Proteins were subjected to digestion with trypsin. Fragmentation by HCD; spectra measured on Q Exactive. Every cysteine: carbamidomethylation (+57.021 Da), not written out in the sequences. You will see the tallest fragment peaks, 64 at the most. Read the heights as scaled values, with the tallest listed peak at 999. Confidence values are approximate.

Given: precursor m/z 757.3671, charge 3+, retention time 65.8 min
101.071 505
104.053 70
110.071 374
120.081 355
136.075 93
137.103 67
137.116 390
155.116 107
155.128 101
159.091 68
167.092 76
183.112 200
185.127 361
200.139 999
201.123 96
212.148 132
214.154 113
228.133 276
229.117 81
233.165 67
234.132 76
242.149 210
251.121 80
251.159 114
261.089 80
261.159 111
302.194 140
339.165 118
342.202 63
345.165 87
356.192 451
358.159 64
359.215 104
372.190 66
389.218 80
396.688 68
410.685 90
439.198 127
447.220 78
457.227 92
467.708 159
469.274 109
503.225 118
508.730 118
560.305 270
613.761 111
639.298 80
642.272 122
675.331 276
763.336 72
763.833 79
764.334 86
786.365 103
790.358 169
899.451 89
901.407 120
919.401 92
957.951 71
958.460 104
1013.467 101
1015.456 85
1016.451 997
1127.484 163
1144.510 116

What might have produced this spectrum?
NLQLFMENK[+8.0142]QPEDDLFDR[+10.0083]
How sure: 99%
Competing matches: none close

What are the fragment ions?
185.127	y1
447.220	y3
560.305	y4
675.331	y5
790.358	y6
919.401	y7
1016.451	y8
508.730	y8++
1144.510	y9
901.407	y14++
957.951	y15++
228.133	b2
356.192	b3
469.274	b4
1127.484	y9-NH3
1013.467	y16-NH3++
339.165	b3-NH3
200.139	a2
201.123	int DL-CO
214.154	int LQ-CO
229.117	int DL
233.165	int LF-CO
242.149	int LQ
251.159	int NK[+8.0142]
261.089	int ME
261.159	int LF
389.218	int QLF
101.071	imm(Q)
104.053	imm(M)
120.081	imm(F)
958.460	y15++ iso1

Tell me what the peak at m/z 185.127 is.
m/z 185.127 = y1; the last residue (R), charge 1+.

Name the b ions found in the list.
b2, b3 and b4.

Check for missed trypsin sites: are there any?
None present.

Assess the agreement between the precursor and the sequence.
That is an error of -0.4 ppm, since the calculated m/z is 757.3674.